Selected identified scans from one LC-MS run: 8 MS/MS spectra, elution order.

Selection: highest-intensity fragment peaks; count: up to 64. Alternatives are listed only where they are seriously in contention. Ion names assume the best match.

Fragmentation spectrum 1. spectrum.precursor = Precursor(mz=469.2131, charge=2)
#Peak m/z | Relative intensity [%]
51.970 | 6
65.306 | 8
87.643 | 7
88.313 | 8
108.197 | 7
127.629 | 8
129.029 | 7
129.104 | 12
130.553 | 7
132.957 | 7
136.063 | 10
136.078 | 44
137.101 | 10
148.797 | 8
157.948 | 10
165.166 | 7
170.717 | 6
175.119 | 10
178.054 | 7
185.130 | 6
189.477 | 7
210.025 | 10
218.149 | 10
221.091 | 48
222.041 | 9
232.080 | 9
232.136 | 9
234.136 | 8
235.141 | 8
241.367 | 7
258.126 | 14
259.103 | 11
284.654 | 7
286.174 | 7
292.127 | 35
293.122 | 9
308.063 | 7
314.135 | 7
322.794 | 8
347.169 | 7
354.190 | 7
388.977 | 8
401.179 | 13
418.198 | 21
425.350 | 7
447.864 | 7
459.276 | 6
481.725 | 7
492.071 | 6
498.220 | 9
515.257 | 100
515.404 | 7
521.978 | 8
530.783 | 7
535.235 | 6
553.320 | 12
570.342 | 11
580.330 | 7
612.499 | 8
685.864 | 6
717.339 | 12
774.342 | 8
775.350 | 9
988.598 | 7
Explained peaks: 175.119 -> y1 +R; 232.136 -> y2 +G; 418.198 -> y4 +GE; 515.257 -> y5 +P; 717.339 -> y7 +AM; 774.342 -> y8 +G; 221.091 -> b2 +YG; 292.127 -> b3 +A; 401.179 -> y4-NH3; 498.220 -> y5-NH3; 136.078 -> immonium Y
Proposed peptides: {"YGAMPGEGR": "almost certain"}
Source protein: RNA cytidine acetyltransferase (CHLRE_03g192850v5, A0A2K3DYI2)
Stretches of unproven order: G6-E7

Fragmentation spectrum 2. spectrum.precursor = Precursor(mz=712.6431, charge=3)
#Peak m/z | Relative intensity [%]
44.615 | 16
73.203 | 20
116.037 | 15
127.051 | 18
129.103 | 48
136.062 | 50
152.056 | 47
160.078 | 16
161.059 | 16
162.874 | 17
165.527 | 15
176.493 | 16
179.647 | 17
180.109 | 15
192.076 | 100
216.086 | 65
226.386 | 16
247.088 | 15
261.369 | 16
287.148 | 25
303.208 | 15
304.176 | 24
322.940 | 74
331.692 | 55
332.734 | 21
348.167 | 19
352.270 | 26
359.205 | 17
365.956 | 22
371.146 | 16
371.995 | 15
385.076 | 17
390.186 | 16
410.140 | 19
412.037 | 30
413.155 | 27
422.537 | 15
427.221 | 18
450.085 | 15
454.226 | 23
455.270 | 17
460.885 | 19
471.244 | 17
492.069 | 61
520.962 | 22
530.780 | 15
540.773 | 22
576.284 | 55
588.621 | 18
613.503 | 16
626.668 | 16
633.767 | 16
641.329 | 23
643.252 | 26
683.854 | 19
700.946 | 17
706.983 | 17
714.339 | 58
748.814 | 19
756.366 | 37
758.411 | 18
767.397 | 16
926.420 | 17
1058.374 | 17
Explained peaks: 359.205 -> y3 +PSR; 180.109 -> y3++; 331.692 -> y5++ +FR; 455.270 -> b4; 641.329 -> b6 +AD; 756.366 -> b7 +D; 706.983 -> parent-NH3+++
Proposed peptides: {"QAVRADDDEDDEDFRPSR": "highly likely"}
Source protein: BZIP domain-containing protein (CHLRE_16g680588v5, A0A2K3CU17)
Stretches of unproven order: Q1-R4, A5-D6, D8-D13, F14-R15, P16-R18

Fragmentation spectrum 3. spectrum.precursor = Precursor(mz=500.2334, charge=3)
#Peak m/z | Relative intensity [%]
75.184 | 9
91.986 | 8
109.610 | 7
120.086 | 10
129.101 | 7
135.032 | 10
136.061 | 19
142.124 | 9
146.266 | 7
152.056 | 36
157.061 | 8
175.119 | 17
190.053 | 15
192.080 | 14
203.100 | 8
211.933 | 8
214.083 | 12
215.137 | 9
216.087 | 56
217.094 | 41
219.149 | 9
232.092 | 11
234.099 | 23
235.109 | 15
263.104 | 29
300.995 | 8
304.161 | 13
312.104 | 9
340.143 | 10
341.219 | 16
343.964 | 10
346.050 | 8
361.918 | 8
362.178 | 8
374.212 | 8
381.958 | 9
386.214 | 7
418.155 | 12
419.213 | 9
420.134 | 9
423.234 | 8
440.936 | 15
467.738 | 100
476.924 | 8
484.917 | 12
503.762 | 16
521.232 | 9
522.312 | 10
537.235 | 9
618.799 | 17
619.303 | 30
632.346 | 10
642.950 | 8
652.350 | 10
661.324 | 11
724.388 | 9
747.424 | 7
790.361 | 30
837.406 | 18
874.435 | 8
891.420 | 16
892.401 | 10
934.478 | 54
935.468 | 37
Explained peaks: 175.119 -> y1 +R; 423.234 -> y3 +TF; 837.406 -> y8; 419.213 -> y8++; 934.478 -> y9 +P; 467.738 -> y9++; 618.799 -> y13++; 263.104 -> b2 +FD; 521.232 -> y4-NH3; 235.109 -> a2; 214.083 -> internal SSG-H2O; 232.092 -> internal SSG
Proposed peptides: {"FDSSGAPGGGKDTFR": "highly likely"}
Source protein: rRNA biogenesis protein RRP36 (CHLRE_09g401663v5, A0A2K3DF15)
Stretches of unproven order: F1-D2, S3-A6, G8-D12, T13-F14

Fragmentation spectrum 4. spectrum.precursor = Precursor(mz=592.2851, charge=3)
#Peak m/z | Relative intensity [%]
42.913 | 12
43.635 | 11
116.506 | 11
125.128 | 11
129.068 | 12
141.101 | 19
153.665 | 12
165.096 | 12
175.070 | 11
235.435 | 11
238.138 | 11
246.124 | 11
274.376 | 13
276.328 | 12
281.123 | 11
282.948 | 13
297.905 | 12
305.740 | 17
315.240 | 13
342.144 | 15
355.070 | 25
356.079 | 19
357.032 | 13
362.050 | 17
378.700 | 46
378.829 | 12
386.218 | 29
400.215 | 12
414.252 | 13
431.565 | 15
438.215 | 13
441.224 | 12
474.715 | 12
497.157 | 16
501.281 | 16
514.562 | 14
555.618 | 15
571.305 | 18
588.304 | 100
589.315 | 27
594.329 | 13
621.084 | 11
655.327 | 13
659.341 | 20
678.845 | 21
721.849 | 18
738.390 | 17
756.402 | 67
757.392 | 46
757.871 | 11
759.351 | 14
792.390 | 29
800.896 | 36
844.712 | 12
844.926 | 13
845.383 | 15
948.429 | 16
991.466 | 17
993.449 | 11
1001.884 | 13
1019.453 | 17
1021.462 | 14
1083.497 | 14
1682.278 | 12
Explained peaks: 414.252 -> y4; 501.281 -> y5 +S; 588.304 -> y6 +S; 659.341 -> y7 +A; 756.402 -> y8 +P; 378.700 -> y8++; 721.849 -> y14++; 757.392 -> y15++ +A; 800.896 -> y16++ +S; 175.070 -> b2 +SS; 948.429 -> b9; 474.715 -> b9++; 1019.453 -> b10 +A; 738.390 -> y8-H2O; 441.224 -> y10-NH3++; 792.390 -> y16-NH3++; 991.466 -> a10
Proposed peptides: {"SSSASWRDAAPASSAPAR": "almost certain"}
Stretches of unproven order: S5-A9, A15-R18

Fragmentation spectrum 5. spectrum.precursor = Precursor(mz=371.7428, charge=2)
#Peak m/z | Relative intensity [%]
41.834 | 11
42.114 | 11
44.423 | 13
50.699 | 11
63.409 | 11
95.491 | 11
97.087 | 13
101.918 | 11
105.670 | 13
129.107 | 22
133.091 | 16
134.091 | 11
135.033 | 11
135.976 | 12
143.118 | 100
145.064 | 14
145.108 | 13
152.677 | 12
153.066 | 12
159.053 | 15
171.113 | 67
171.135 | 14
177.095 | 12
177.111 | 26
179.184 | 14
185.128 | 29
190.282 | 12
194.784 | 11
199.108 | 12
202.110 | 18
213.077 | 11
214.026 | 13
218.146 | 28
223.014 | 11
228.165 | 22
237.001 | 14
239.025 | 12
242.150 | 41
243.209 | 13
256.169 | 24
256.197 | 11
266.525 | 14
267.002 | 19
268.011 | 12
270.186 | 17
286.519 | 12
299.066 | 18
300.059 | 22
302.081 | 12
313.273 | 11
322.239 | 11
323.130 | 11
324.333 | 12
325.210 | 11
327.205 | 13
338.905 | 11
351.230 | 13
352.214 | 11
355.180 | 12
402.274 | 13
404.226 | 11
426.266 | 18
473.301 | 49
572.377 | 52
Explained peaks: 218.146 -> y2 +AK; 402.274 -> y4 +AL; 473.301 -> y5 +A; 572.377 -> y6 +V; 171.113 -> b2 +GI; 270.186 -> b3 +V; 143.118 -> a2; 242.150 -> internal VAA; 327.205 -> internal AALA
Proposed peptides: {"GIVAALAK": "highly likely"}
Source protein: BP28 C-terminal domain-containing protein (CHLRE_12g548000v5, A0A2K3D6D3)
Stretches of unproven order: G1-I2, A5-L6, A7-K8

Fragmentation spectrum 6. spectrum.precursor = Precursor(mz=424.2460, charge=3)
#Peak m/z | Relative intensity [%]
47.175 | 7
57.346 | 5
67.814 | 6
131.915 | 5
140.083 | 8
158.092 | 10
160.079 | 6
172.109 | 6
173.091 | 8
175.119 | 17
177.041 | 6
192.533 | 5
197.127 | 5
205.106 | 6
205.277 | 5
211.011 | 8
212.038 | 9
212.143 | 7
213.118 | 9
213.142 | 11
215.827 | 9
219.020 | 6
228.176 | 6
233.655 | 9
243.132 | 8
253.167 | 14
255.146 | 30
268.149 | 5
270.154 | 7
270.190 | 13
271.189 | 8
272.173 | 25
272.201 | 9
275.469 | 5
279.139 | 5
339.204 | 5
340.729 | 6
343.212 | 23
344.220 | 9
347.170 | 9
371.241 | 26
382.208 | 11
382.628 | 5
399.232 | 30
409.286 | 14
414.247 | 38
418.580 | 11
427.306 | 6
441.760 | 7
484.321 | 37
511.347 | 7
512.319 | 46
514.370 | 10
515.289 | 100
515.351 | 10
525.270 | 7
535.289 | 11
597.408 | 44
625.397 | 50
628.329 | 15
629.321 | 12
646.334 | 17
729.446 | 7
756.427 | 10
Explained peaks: 175.119 -> y1 +R; 272.173 -> y2 +P; 343.212 -> y3 +A; 172.109 -> y3++; 414.247 -> y4 +A; 515.289 -> y5 +T; 646.334 -> y6 +M; 270.190 -> b2 +LR; 399.232 -> b3 +E; 512.319 -> b4 +I; 625.397 -> b5 +L; 158.092 -> y1-NH3; 255.146 -> y2-NH3; 628.329 -> y6-H2O; 253.167 -> b2-NH3; 382.208 -> b3-NH3; 371.241 -> a3; 484.321 -> a4; 597.408 -> a5; 418.580 -> parent-NH3+++; 173.091 -> internal TA; 243.132 -> internal EI
Proposed peptides: {"LREILMTAAPR": "almost certain"}
Source protein: DNA-directed RNA polymerase subunit (CHLRE_12g529600v5, A0A2K3D4R2)
Stretches of unproven order: L1-R2

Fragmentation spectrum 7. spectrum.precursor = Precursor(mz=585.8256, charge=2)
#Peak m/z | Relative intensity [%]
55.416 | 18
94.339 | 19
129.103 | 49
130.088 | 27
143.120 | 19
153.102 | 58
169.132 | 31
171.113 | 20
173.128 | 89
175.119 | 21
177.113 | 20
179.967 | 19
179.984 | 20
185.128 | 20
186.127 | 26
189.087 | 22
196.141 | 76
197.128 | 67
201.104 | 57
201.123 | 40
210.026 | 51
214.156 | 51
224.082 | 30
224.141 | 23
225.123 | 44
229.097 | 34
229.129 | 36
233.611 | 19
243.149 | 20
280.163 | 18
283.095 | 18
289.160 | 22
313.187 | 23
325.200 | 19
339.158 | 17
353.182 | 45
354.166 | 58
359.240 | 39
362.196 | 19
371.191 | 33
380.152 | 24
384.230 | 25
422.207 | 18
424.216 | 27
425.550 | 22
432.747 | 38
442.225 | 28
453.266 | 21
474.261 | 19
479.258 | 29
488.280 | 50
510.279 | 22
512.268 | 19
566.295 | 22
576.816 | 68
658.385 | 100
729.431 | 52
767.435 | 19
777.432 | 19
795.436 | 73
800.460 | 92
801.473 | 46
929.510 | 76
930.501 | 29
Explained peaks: 175.119 -> y1 +R; 359.240 -> y3 +LA; 488.280 -> y4 +E; 658.385 -> y6 +AV; 729.431 -> y7 +A; 800.460 -> y8 +A; 929.510 -> y9 +E; 371.191 -> b3 +QLE; 442.225 -> b4 +A; 229.129 -> y2-NH3; 224.141 -> b2-H2O; 225.123 -> b2-NH3; 353.182 -> b3-H2O; 354.166 -> b3-NH3; 424.216 -> b4-H2O; 566.295 -> b6-H2O; 214.156 -> a2; 576.816 -> parent-H2O++; 313.187 -> internal AAAV
Proposed peptides: {"QLEAAAVELAR": "almost certain"}
Source protein: CBM20 domain-containing protein (CHLRE_12g492750v5, A0A2K3D1W5)
Stretches of unproven order: Q1-L2, A6-V7, L9-A10

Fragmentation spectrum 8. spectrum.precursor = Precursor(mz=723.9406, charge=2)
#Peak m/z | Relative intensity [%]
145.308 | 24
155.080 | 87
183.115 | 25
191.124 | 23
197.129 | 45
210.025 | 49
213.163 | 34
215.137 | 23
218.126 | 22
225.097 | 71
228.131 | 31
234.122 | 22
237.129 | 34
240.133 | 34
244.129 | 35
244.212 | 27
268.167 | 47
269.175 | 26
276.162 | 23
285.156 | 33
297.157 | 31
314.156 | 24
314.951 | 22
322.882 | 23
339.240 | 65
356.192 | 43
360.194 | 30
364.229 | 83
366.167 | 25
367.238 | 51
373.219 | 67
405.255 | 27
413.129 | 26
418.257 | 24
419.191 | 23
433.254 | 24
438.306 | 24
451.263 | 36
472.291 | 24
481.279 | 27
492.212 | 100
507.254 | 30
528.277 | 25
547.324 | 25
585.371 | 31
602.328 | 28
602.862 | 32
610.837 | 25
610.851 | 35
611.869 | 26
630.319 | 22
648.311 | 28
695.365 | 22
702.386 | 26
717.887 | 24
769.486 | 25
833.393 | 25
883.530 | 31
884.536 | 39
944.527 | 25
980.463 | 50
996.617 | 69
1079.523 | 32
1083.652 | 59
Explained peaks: 276.162 -> y2 +TR; 373.219 -> y3 +P; 472.291 -> y4 +V; 585.371 -> y5 +L; 769.486 -> y7 +AL; 883.530 -> y8 +N; 996.617 -> y9 +I; 1083.652 -> y10 +S; 610.851 -> y11++ +H; 364.229 -> b3 +ILH; 451.263 -> b4 +S; 356.192 -> y3-NH3; 433.254 -> b4-H2O
Proposed peptides: {"ILHSINALLVPTR": "almost certain"}
Source protein: FAS1 domain-containing protein (CHLRE_09g394200v5, A0A2K3DDA0)
Stretches of unproven order: A7-L8, T12-R13

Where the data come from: Sample source (organism): Chlamydomonas reinhardtii. Sample conditions: strain: CC-503 cw92 mt+; material: cells; extract: nuclear proteins; medium: TAP medium; time: 24 h. Protein digestion was performed with trypsin. MS used: maXis.